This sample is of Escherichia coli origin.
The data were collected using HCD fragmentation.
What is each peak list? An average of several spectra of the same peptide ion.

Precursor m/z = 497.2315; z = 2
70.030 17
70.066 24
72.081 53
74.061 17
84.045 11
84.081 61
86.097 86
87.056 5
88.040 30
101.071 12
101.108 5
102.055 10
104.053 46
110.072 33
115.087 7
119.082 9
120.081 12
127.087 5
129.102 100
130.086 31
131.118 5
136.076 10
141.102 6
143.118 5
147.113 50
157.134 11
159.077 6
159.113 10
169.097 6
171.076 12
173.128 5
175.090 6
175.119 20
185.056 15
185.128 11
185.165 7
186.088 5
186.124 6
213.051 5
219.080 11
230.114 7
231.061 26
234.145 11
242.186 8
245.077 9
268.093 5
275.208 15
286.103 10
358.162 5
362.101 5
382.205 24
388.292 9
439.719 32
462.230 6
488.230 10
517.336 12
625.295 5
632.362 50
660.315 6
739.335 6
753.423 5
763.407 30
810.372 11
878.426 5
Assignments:
* 84.05 = E-H2O immonium
* 84.08 = K-NH3 immonium
* 86.10 = L/I immonium
* 88.04 = a1
* 101.11 = K immonium
* 102.06 = E immonium
* 104.05 = M immonium
* 129.10 = y1-H2O
* 130.09 = y1-NH3
* 147.11 = y1
* 213.05 = b2-H2O
* 231.06 = b2
* 242.19 = internal LK
* 245.08 = internal DE
* 275.21 = y2
* 358.16 = internal DEL
* 362.10 = b3
* 382.21 = y6^2+
* 388.29 = y3
* 439.72 = y7^2+
* 488.23 = precursor-H2O^2+
* 517.34 = y4
* 632.36 = y5
* 763.41 = y6
* 878.43 = y7
Call: DN[Deamidated]MDELKK [secure, 99%]
Elemental formula: C40H68N10O17S
Theoretical neutral mass: 992.4485 Da
Matched intensity: 61%
Protein match: Peroxiredoxin Bcp (bcp, P0AE52)
Protein's organism: Escherichia coli
Order not shown by the fragments: none